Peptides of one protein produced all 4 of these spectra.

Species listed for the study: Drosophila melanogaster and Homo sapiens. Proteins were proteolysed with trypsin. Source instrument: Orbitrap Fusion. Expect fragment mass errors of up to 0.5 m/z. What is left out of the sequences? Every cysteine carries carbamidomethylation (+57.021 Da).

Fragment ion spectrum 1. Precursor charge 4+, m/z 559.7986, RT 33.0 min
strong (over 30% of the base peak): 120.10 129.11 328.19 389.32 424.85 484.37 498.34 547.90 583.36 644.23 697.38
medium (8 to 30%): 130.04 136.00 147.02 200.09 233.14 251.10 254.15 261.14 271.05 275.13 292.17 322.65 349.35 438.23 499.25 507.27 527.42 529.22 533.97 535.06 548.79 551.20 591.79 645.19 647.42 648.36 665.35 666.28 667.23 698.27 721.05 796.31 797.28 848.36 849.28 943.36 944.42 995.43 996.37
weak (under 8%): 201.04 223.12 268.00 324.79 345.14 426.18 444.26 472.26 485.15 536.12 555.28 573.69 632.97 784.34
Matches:
#1 HIFHLEAFVAQFMNIYKK	confident
Fragment assignments: {"b8 2+": 498.34, "b7 2+": 424.85, "immonium F": 120.10, "b9 2+": 547.90, "b10 2+": 583.36, "y1-H2O": 129.11, "b6 2+ or b10 3+": 389.32, "b17 3+": 697.38, "y5": 665.35, "y6": 796.31, "y7": 943.36, "immonium Y": 136.00, "b11 2+": 647.42, "b7": 848.36, "b8": 995.43, "y4": 551.20, "y3": 438.23, "y2": 275.13, "y1": 147.02, "y6 13C": 797.28, "b8 13C": 996.37, "y7 13C": 944.42, "b2-H2O": 233.14, "y5 13C": 666.28, "b7 13C": 849.28, "b2": 251.10, "b12 2+": 721.05, "b5 2+": 324.79, "b4 2+": 268.00, "p-H2O 4+": 555.28, "a2": 223.12, "y7 2+": 472.26}

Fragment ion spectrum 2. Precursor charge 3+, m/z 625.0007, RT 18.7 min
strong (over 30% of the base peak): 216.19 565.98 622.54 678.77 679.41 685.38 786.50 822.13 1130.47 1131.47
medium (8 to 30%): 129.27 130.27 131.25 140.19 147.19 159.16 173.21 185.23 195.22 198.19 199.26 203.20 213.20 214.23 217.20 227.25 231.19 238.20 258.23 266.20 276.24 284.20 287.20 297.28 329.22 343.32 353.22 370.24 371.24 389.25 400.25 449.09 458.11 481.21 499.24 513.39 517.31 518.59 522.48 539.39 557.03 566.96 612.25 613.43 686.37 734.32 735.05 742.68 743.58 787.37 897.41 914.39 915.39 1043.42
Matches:
#1 ETASQIISEQTPAKLEK	confident
Fragment assignments: {"y11 2+": 622.54, "y10 2+": 565.98, "y6": 685.38, "y7": 786.50, "y10": 1130.47, "b13 2+ or y12 2+": 678.77, "y15 2+": 822.13, "y10 13C": 1131.47, "y6 13C": 686.37, "y3-H2O or b4-H2O": 371.24, "y7 13C": 787.37, "b3-H2O": 284.20, "y1": 147.19, "b5-H2O or y4-H2O": 499.24, "b6-H2O": 612.25, "y3 or b4": 389.25, "y9 2+": 522.48, "y8": 914.39, "b2": 231.19, "y8 2+": 458.11, "y9": 1043.42, "y2": 276.24, "y3 2+ or b4 2+": 195.22, "y4 or b5": 517.31, "y8 13C": 915.39, "y2-H2O": 258.23}

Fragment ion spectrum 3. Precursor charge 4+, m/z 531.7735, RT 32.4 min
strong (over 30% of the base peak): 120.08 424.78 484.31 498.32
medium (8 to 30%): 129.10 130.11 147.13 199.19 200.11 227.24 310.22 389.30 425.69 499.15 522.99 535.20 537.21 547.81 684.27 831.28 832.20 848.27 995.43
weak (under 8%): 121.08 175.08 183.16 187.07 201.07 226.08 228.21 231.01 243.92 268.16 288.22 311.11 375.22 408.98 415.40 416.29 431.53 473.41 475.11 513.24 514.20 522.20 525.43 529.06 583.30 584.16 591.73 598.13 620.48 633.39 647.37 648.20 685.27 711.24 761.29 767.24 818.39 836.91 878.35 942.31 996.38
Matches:
#1 HIFHLEAFVAQFM[+15.9949]NIYK	confident
Fragment assignments: {"b7 2+": 424.78, "b8 2+": 498.32, "immonium F": 120.08, "y1-H2O": 129.10, "b9 2+": 547.81, "b6 2+ or b10 3+": 389.30, "y2": 310.22, "y5": 684.27, "b8": 995.43, "y6": 831.28, "b7": 848.27, "y1": 147.13, "y4": 537.21, "b4": 535.20, "y6 13C": 832.20, "b10 2+": 583.30, "b11 2+": 647.37, "y5 13C": 685.27, "b4 2+": 268.16, "b8 13C": 996.38}

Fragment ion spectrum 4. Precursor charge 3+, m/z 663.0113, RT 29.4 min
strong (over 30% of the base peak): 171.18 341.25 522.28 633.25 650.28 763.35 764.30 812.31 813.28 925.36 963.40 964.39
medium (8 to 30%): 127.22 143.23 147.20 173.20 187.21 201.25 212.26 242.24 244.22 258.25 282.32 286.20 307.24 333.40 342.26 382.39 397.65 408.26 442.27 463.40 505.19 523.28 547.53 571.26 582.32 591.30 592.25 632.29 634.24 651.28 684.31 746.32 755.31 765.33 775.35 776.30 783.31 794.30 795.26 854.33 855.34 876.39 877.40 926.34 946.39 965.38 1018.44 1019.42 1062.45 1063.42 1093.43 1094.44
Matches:
#1 VAAPNETEIVSILQNTCK	confident
Fragment assignments: {"y6": 763.35, "y8": 963.40, "y5": 650.28, "b8": 812.31, "b2": 171.18, "y4": 522.28, "y8 13C": 964.39, "y6 13C": 764.30, "b9": 925.36, "y5-NH3": 633.25, "b8 13C": 813.28, "y7": 876.39, "b3": 242.24, "b9 13C": 926.34, "y2": 307.24, "y3": 408.26, "y9": 1062.45, "y5 13C": 651.28, "y5-H2O": 632.29, "y9 13C": 1063.42, "y7 13C": 877.40, "y4 13C": 523.28, "y5-NH3 13C": 634.24, "y4-NH3": 505.19, "y6-NH3": 746.32, "y8-NH3": 946.39, "y6 2+": 382.39, "b8-H2O": 794.30, "b6": 582.32, "y1": 147.20, "b9 2+": 463.40}

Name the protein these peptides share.
Replication factor C subunit 3 (RfC38, Q7KLW6, Drosophila melanogaster).

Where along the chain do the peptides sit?
VAAPNETEIVSILQNTCK (223-240), ETASQIISEQTPAKLEK (296-312), HIFHLEAFVAQFMNIYK (367-383), HIFHLEAFVAQFMNIYKK (367-384).

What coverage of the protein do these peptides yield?
53 of 395 residues covered (13%).